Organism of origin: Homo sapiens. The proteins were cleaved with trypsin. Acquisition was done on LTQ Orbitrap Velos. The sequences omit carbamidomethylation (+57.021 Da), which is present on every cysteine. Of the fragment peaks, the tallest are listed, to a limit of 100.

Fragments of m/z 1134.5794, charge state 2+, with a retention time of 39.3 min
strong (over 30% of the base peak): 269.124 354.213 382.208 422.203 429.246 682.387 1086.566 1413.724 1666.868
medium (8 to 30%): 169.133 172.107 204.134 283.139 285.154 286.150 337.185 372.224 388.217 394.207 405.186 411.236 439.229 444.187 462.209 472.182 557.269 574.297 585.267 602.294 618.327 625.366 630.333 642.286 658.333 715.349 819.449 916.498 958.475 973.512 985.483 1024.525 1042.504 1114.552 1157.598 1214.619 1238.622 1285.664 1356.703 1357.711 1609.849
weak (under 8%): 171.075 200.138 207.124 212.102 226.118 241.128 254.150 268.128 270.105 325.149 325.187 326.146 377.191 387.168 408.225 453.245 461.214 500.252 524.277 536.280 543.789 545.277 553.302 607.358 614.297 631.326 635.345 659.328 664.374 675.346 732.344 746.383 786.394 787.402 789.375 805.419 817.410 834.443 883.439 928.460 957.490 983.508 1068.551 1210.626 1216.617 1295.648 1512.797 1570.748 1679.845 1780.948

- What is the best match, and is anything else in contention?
  1. GYPGNIGPVGAAGAP(ox)GPHGPVGPAGK - 90%

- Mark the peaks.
  y2 +GK = 204.134; y4 +PA = 372.224; y5 +G = 429.246; y7 +PV = 625.366; y8 +G = 682.387; y9 +H = 819.449; y10 +P = 916.498; y11 +G = 973.512; y12 +P(ox) = 1086.566; y13 +A = 1157.598; y14 +G = 1214.619; y15 +A = 1285.664; y16 +A = 1356.703; y17 +G = 1413.724; y18 +V = 1512.797; y19 +P = 1609.849; y19^2 = 805.419; y20 +G = 1666.868; y24^2 = 1024.525; b6 = 602.294; b11 = 983.508; b15 = 1295.648; y4-H2O = 354.213; b5-NH3 = 472.182; b6-NH3 = 585.267; b7-NH3 = 642.286; a6 = 574.297; internal-P(ox)G = 171.075; internal-GPA = 226.118; internal-GPV = 254.150; internal-P(ox)GP = 268.128; internal-PGN = 269.124; internal-GPAG = 283.139; internal-GNI = 285.154; internal-PVGA = 325.187; internal-PGNI = 382.208; internal-P(ox)GPH = 405.186; internal-PGNIG = 439.229; internal-PVGAAG = 453.245; internal-P(ox)GPHG = 462.209; internal-PGNIGP = 536.280; y16 13C = 1357.711

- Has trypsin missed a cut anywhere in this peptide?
  No missed cleavages.

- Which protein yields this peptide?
  Collagen alpha-2(I) chain (COL1A2, P08123), residues 949 to 974.

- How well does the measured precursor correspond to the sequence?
  The m/z should be 1134.5796 in theory, so the error is -0.2 ppm.

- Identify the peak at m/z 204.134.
  The peak at m/z 204.134 comes from y2, that is, the last 2 residues (GK), charge 1+.